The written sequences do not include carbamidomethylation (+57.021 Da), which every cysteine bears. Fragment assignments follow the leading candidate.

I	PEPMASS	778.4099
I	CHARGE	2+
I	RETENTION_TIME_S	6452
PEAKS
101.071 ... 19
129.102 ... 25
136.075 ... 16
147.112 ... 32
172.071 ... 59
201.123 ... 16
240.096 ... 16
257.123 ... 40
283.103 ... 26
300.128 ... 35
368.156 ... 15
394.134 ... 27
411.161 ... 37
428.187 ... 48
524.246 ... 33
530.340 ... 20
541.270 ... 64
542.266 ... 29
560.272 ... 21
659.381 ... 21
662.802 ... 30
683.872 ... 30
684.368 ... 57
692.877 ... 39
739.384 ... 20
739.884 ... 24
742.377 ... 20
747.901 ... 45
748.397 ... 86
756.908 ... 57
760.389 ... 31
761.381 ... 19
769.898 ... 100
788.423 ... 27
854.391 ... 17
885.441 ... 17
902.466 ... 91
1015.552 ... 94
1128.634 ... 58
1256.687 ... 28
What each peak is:
mz,ion
147.11,y(1) +K
530.34,y(4) +NLR
659.38,y(5) +E
788.42,y(6) +E
902.47,y(7) +N
1015.55,y(8) +L
1128.63,y(9) +L
1256.69,y(10) +Q
692.88,y(11)++ +Q
172.07,b(1) +(+43.01)-Q
300.13,b(2) +Q
428.19,b(3) +Q
541.27,b(4) +L
129.10,y(1)-H2O
885.44,y(7)-NH3
683.87,y(11)-H2O++
684.37,y(11)-NH3++
283.10,b(2)-NH3
411.16,b(3)-NH3
524.25,b(4)-NH3
769.90,parent-NH3++
257.12,int. QQ
101.07,immonium Q
Putative peptide: (+43.01)-QQQLLNEENLRK
How sure: 99%
Could also be: none
Modified residues: carbamylation on the N-terminus
Formula: C64H110N22O23
Theoretical neutral mass: 1554.8114 Da
Error: -4.0 ppm
Intensity explained: 67%
Neutral mass: 1554.805 Da
Stretches of unproven order: N9-R11

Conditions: Species of origin: Homo sapiens. Conditions of this sample: material: cell line; strain: 59M. The protein sample was treated with trypsin for digestion. Ions fragmented via HCD.